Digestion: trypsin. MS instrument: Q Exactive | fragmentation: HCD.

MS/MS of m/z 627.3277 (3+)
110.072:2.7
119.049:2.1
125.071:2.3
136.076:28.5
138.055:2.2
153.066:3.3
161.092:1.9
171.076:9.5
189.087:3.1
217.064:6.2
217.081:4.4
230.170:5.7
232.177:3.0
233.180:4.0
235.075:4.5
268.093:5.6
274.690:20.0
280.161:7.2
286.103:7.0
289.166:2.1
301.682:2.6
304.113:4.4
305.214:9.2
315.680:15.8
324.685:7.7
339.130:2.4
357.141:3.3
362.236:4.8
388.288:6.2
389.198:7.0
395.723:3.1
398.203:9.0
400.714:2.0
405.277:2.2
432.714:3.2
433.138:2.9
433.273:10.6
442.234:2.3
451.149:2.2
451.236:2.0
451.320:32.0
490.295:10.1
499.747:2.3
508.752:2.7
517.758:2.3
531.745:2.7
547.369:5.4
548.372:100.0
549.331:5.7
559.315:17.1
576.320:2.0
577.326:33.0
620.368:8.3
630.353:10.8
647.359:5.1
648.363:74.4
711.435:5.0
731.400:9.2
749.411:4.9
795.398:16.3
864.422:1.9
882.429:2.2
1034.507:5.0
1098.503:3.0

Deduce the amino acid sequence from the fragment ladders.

The precursor m/z of 627.3277 at charge 3+ translates to a neutral mass of 1878.961 Da.

Here is the y series, read from the C-terminus and starting from water plus a proton (19.018):
y1 451.320: +432.302 = K(+304.21)
y2 548.372: +97.052 = P
y3 711.435: +163.063 = Y
Subtract the last y ion from the whole peptide (MH+): 1168.53 = a gap that this step does not resolve

b ions: N-terminus first, starting mass one proton (1.007):
b1 362.236: +361.229 = G with the terminal +304.21
b2 433.273: +71.037 = A
b3 490.295: +57.022 = G
b4 577.326: +87.031 = S
b5 648.363: +71.037 = A
b6 795.398: +147.035 = M(+15.99)
b7 882.429: +87.031 = S
b9 1098.503: +216.074 = perhaps D + T, or E + S (order unknown)

Given the precursor mass, the b ion at 1098.503 and the y ion at 711.435 break bonds that are 71.04 apart: A

Sequence with mass gaps: [+304.2071]-GAGSAM[+15.9949]S{216.074}AYPK[+304.2071].

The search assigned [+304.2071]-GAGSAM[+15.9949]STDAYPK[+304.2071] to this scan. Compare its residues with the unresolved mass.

TD accounts for the 216.074 gap (calc. 216.075).
Its calculated mass is 1878.964 Da, and the precursor gives 1878.961.

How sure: confident
Fragment ions:
451.320: y1 +K[+304.2071]
548.372: y2 +P
274.690: y2^2+
711.435: y3 +Y
362.236: b1 +[+304.2071]-G
433.273: b2 +A
490.295: b3 +G
577.326: b4 +S
648.363: b5 +A
795.398: b6 +M[+15.9949]
882.429: b7 +S
1098.503: b9 +TD
559.315: b4-18
630.353: b5-18
731.400: b6-64
864.422: b7-18
1034.507: b9-64
405.277: a2
549.331: a4
620.368: a5
161.092: int ST-28
171.076: int ST-18
189.087: int ST
217.064: int M[+15.9949]S-18
217.081: int TD
235.075: int M[+15.9949]S
286.103: int STD-18
304.113: int STD
451.149: int M[+15.9949]STD
136.076: imm Y
305.214: whole tag